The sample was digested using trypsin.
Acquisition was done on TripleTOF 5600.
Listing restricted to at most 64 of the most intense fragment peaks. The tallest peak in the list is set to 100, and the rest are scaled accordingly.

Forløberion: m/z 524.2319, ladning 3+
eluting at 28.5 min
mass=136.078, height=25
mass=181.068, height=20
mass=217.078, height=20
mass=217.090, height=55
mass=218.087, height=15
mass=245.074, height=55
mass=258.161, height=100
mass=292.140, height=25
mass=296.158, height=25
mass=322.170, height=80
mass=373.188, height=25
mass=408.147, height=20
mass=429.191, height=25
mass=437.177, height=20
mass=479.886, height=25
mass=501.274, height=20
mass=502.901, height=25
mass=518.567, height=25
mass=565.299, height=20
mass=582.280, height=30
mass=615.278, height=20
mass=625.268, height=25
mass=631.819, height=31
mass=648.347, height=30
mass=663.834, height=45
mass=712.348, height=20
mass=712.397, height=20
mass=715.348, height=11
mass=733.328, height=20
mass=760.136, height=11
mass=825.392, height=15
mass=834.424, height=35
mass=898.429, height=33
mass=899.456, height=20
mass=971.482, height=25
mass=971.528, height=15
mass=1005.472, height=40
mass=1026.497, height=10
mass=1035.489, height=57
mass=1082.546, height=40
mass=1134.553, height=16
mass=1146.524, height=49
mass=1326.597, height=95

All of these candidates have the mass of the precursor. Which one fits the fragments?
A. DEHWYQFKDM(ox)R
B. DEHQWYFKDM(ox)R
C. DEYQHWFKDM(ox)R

Choice C (DEYQHWFKDM(ox)R).

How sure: 0.99
Labelled peaks:
136.078	Y immonium
217.078	a2
245.074	b2
258.161	y2-CH4SO
373.188	y3-CH4SO
408.147	b3
429.191	internal YQH
437.177	y3
501.274	y4-CH4SO
502.901	precursor-CH4SO^3+
518.567	precursor-NH3^3+
582.280	y8^2+
615.278	internal YQHW
625.268	b9^2+
648.347	y5-CH4SO
712.348	y5
834.424	y6-CH4SO
898.429	y6
971.482	y7-CH4SO
1035.489	y7
1146.524	y8-NH3
1326.597	y9